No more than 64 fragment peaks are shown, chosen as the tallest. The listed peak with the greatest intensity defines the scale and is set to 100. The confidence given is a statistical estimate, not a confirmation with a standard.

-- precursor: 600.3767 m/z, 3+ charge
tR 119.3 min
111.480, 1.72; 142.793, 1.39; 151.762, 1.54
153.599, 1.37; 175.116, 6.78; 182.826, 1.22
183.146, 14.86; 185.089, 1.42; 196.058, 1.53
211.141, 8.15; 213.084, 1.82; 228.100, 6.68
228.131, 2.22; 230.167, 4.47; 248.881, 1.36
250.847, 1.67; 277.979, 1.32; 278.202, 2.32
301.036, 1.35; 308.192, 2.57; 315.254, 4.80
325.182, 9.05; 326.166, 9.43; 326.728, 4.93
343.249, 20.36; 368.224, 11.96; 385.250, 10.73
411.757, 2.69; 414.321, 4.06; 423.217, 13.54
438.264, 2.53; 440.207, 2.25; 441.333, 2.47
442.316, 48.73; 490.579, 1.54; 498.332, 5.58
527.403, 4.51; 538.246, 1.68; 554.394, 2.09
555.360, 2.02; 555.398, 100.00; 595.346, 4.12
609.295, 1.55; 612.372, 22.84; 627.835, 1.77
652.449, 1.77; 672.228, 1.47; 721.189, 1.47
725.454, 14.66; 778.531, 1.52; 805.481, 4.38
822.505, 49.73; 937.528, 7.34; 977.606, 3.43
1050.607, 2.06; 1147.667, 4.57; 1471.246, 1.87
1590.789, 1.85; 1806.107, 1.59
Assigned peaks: 175.116 = y1, 385.250 = y3, 498.332 = y4, 612.372 = y5, 725.454 = y6, 822.505 = y7, 411.757 = y7++, 937.528 = y8, 1050.607 = y9, 1147.667 = y10, 343.249 = b1, 442.316 = b2, 555.398 = b3, 652.449 = b4, 977.606 = b7, 368.224 = y3-NH3, 595.346 = y5-NH3, 805.481 = y7-NH3, 315.254 = a1, 414.321 = a2, 527.403 = a3, 183.146 = int(LP-CO), 185.089 = int(DP-CO), 211.141 = int(LP), 213.084 = int(DP), 228.131 = int(LN), 308.192 = int(LPP), 325.182 = int(PLN), 326.166 = int(PLD), 423.217 = int(PPLD), 438.264 = int(PLNL), 440.207 = int(DPLN), 230.167 = whole tag
Peptide: (tmt)-LVLPPLDPLNLPLR
How sure: very strong
PTMs: a TMT 6/10/11-plex tag on the N-terminus
Chemical formula: C83[13C]4H148N19[15N]O20
Calculated monoisotopic mass: 1798.1283 Da
Bond coverage: 12 of 13
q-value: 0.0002
Protein's organism: Mus musculus
Order not shown by the fragments: P12-L13

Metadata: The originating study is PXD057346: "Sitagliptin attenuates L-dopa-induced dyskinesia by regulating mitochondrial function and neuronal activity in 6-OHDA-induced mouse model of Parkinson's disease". The sample material stems from Mus musculus. Conditions of this sample: run type: fraction series; material: striatum; mixed conditions: vehicle + L-dopa and sitagliptin + L-dopa; fraction: fraction 07. For digestion, trypsin was used. Tandem mass spectra were obtained on Orbitrap Exploris 240 by means of HCD fragmentation.